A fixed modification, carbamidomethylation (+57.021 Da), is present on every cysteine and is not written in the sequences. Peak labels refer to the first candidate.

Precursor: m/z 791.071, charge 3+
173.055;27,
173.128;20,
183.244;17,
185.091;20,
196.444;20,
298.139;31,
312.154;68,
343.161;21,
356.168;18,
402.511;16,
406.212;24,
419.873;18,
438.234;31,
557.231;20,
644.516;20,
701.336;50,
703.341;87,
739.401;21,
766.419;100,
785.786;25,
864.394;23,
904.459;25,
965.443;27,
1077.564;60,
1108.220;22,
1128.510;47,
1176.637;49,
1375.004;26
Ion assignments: 406.212 [y3 +MQK], 703.341 [y6 +PAE], 701.336 [y20 3+], 766.419 [b8], 1077.564 [b11 +PVD], 1176.637 [b12 +V], 298.139 [internal PAE], 312.154 [internal DPV], 343.161 [internal GGLD]
Top candidate: RLGPGGLDPVDVYESLPAEMQK
Certainty: 60%
Measured neutral mass: 2370.191 Da

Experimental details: Sample from Sparus aurata. The sample: material: skin mucus; treatment: hypoxia. Peptides were generated by digestion with trypsin. Instrument: Q Exactive.